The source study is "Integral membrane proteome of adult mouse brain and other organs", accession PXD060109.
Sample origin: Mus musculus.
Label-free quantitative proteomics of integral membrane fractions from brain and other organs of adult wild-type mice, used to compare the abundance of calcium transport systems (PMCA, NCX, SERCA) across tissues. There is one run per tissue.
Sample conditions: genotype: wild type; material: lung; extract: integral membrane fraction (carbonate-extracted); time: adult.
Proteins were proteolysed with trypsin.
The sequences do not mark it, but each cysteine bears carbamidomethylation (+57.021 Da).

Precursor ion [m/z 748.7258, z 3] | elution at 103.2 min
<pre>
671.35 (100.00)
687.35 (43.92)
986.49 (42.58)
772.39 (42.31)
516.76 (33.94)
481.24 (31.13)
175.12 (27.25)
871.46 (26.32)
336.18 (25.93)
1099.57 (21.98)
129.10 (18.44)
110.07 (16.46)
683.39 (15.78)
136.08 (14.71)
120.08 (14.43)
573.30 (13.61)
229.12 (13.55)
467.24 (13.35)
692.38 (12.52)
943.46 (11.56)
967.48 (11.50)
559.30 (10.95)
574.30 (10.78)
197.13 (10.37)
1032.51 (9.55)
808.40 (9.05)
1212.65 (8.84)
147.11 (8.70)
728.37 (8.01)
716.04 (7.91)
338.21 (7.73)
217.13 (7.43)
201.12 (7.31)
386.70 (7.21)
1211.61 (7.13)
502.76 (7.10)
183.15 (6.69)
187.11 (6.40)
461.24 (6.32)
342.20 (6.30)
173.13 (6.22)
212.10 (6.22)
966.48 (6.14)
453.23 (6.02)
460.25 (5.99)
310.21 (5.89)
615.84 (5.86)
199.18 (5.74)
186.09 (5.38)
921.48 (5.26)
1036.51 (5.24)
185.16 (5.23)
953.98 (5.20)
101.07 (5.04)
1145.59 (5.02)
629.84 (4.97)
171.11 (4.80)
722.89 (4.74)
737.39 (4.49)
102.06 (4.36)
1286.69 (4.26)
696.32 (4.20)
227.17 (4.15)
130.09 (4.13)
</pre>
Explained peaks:
- y1, 175.12
- y4, 460.25
- y5, 574.30
- y6, 671.35
- y6 2+, 336.18
- y7, 772.39
- y7 2+, 386.70
- y8, 871.46
- y9, 986.49
- y10, 1099.57
- y11, 1212.65
- y17 2+, 953.98
- b3, 338.21
- b4, 453.23
- b6, 696.32
- b8 2+, 481.24
- b9, 1032.51
- b9 2+, 516.76
- b10, 1145.59
- b10 2+, 573.30
- b11 2+, 629.84
- b12 2+, 687.35
- b8-H2O, 943.46
- a2, 197.13
- a3, 310.21
- int AV, 171.11
- int VT-CO, 173.13
- int NA, 186.09
- int II-CO, 199.18
- int VT, 201.12
- int PN, 212.10
- int II, 227.17
- int ID, 229.12
- int IID, 342.20
- imm Q, 101.07
- imm H, 110.07
Candidate: [Gln->pyro-Glu]-QIIDQDKHALLDVTPNAVDR (confidence 0.99)
PTMs: cyclisation to pyroglutamate on the N-terminus
Precursor mass error: +0.4 ppm
Taxon: Mus musculus
Order not fixed by the main ion series: Q1-I3, Q5-D6, K7-H8, A17-D19